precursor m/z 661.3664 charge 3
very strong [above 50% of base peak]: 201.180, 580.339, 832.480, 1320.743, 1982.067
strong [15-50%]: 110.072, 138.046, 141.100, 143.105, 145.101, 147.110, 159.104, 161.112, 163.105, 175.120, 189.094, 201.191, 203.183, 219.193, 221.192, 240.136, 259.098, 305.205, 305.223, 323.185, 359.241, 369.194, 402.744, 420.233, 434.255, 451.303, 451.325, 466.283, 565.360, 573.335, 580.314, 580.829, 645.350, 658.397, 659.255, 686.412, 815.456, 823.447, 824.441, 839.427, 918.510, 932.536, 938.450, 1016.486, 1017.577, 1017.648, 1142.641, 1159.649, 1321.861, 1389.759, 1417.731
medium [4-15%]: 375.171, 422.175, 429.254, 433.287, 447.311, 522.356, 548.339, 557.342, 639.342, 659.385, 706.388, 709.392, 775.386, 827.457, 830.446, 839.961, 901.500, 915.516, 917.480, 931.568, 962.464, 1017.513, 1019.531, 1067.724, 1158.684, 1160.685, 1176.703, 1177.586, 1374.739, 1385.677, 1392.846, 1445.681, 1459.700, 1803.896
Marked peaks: y1+ 451.325, y2+ 565.360, y4+ 823.447, b1+ 434.255, b4+ 832.480, b5+ 931.568, b5++ 466.283, b7+ 1159.649, b7++ 580.339, b9+ 1417.731, y2-NH3+ 548.339, y9-H2O+ 1374.739, b2-NH3+ 573.335, b3-NH3+ 686.412, b4-NH3+ 815.456, b7-NH3+ 1142.641, a9+ 1389.759
Proposed sequence: [iTRAQ8plex]-ERIEVLDEENK[iTRAQ8plex] 99%
Modifications: an iTRAQ 8-plex tag on the N-terminus and an iTRAQ 8-plex tag on K11 | Calculated monoisotopic mass: 1981.0941 Da | Error: -8.5 ppm | Explained intensity: 23% | Cleavages seen: 6 of 10 | Protein match: Bet v I/Major latex protein domain-containing protein (Ahy_A07g031750, A0A445C4Y7) | Residues: 71-81 | Measured neutral mass: 1981.077 Da | Stretches of unproven order: R2-E4, L6-D7

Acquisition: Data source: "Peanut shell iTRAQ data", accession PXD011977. The sample was sourced from Arachis hypogaea. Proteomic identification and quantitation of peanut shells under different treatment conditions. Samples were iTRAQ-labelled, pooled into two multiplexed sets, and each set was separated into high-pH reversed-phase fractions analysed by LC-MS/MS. Conditions of this sample: run type: fraction series; material: shell; extract: high-pH reversed-phase peptide fraction; itraq channels: mixed treatment conditions. Proteins were digested with trypsin. Analysis was carried out on TripleTOF 5600.